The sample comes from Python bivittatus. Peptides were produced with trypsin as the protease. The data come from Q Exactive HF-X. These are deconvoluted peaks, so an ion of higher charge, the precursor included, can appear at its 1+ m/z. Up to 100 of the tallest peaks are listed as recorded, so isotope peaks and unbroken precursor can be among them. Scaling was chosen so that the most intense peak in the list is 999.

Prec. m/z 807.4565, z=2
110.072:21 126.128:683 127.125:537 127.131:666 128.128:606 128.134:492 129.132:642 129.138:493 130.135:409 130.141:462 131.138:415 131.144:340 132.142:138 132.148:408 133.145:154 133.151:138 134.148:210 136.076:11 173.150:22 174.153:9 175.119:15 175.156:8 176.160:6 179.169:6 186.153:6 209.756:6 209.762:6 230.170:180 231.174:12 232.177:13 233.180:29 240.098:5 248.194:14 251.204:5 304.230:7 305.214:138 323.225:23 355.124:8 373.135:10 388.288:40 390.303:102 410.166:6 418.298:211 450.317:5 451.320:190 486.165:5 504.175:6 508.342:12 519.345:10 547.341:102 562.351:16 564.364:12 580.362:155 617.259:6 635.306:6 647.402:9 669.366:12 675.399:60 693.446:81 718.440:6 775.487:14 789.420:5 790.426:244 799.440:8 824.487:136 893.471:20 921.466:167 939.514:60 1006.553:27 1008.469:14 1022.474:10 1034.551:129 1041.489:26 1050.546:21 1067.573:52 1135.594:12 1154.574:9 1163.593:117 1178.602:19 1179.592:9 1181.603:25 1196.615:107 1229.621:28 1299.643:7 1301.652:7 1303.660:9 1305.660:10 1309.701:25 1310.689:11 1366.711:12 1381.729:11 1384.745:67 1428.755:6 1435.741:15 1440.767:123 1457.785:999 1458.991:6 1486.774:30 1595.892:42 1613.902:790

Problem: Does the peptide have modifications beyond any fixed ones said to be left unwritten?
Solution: Yes, it has a TMTpro tag on the N-terminus and a TMTpro tag on K8.

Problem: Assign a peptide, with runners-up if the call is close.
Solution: [TMTpro]-IEQDMIEK[TMTpro]
Assignment confidence: almost certain, 99%
Alternatives: n/a

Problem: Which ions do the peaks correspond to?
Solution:
y1: 451.320
y2: 580.362
y3: 693.446
y4: 824.487
y5: 939.514
y6: 1067.573
y7: 1196.615
b1: 418.298
b2: 547.341
b3: 675.399
b4: 790.426
b5: 921.466
b6: 1034.551
b7: 1163.593
y2-H2O: 562.351
y6-NH3: 1050.546
y7-H2O: 1178.602
a1: 390.303
a2: 519.345
a3: 647.402
a5: 893.471
a6: 1006.553
a7: 1135.594
precursor: 1613.902
internal EQD-H2O: 355.124
internal EQD: 373.135
internal EQDM: 504.175
cleaved tag: 305.214
reporter: 126.128
reporter: 127.125
reporter: 127.131
reporter: 128.128
reporter: 128.134
reporter: 129.132
reporter: 129.138
reporter: 130.135
reporter: 130.141
reporter: 131.138
reporter: 131.144
reporter: 132.142
reporter: 132.148
reporter: 133.145
reporter: 133.151
reporter: 134.148